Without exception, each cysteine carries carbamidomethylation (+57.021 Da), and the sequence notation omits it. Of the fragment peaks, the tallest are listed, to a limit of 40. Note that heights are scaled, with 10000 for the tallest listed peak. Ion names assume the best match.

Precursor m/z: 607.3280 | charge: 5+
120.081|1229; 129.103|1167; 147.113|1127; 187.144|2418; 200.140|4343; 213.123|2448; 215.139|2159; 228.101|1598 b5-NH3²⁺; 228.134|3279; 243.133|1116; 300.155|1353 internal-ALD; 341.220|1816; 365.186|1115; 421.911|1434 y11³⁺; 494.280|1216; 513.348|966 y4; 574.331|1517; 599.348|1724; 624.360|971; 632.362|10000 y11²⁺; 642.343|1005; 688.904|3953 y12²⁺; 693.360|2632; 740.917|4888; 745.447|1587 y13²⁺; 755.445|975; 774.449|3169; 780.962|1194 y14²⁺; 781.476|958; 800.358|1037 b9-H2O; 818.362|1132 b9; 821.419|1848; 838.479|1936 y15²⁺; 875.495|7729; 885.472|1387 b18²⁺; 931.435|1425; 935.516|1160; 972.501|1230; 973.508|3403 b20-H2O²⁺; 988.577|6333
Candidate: KDGNGSGTTLLEALDAILPPSRPTDKPLR
P(correct): 0.90
Modified residues: none | Calculated mass: 3031.6302 Da | Error: -8.8 ppm | Explained intensity: 34% | Bond coverage: 7 of 28 | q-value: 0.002 | Measured neutral mass: 3031.604 Da

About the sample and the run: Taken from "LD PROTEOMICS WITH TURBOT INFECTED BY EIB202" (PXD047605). Source species: Scophthalmus maximus. Experimental condition: material: liver lipid droplets; time: 48 hours post-injection; treatment: PBS injection (control). The protein sample was treated with trypsin for digestion. Fragmentation was carried out by HCD, with Q Exactive HF as the instrument.